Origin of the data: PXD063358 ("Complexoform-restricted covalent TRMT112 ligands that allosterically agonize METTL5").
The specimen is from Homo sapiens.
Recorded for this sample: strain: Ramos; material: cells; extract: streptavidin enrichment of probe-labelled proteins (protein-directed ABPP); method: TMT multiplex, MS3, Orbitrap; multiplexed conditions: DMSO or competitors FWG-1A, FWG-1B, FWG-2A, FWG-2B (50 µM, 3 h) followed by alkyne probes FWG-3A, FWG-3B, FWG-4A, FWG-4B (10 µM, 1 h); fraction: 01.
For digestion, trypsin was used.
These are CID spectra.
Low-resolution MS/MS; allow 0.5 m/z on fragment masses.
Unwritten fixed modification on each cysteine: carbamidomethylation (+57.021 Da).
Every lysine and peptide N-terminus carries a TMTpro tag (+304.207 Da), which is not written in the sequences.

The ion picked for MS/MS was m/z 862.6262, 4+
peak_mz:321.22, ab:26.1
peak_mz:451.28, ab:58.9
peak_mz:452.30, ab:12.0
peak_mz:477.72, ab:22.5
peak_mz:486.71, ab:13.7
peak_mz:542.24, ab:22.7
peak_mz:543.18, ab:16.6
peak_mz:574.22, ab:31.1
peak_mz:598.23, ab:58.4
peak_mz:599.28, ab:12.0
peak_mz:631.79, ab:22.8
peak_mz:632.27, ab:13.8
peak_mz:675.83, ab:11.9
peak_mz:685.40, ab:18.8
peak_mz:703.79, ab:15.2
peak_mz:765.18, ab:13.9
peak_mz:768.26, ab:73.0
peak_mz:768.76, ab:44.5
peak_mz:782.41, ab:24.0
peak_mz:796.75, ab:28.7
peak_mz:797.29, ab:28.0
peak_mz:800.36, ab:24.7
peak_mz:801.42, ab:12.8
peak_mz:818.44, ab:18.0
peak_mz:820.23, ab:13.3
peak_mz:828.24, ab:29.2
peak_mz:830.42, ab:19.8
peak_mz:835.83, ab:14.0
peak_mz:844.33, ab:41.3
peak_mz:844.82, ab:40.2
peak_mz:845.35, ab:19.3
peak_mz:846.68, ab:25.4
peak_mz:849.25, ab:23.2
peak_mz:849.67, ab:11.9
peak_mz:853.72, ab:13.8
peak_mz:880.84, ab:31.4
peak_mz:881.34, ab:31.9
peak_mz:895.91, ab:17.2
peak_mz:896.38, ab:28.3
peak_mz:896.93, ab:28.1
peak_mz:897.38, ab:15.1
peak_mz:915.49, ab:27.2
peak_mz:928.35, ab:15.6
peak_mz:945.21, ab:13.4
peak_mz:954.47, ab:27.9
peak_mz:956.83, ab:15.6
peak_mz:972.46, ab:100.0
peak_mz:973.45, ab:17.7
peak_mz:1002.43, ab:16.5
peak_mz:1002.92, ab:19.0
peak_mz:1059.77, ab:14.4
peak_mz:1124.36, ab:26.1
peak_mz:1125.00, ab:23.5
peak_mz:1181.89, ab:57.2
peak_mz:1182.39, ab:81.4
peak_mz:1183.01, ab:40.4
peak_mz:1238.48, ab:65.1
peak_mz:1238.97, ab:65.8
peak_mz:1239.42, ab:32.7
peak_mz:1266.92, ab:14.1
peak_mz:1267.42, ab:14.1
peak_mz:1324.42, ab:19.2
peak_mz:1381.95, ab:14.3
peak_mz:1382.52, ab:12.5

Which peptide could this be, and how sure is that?
SHEM(+15.99)ENVDSGEGPANEDEDIGDDSM(+15.99)K, probability 0.99

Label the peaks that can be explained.
972.46 is y6 | 1182.39 is b19^2 | 768.26 is b11^2 | 1238.97 is b20^2 | 451.28 is y1 | 598.23 is y2 | 844.33 is y12^2 | 881.34 is b14^2 | 574.22 is b7^2 | 796.75 is b12^2 | 954.47 is y6-H2O | 915.49 is y5 | 1124.36 is b18^2 | 800.36 is y4 | 782.41 is y4-H2O | 631.79 is b8^2 | 1324.42 is b22^2 | 1002.92 is b16^2 | 685.40 is y3 | 973.45 is y6 isotope | 928.35 is y14^2 | 956.83 is y15^2 | 703.79 is b10^2 | 1381.95 is b23^2 | 1266.92 is b21^2 | 486.71 is y6^2 | 801.42 is y4 isotope | 452.30 is y1 isotope | 599.28 is y2 isotope

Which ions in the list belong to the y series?
y1, y2, y3, y4, y5, y6, y12, y14 and y15.

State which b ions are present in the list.
b7, b8, b10, b11, b12, b14, b16, b18, b19, b20, b21, b22 and b23.

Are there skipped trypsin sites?
None.

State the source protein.
Zinc finger protein Aiolos (IKZF3, Q9UKT9), residues 34 to 59.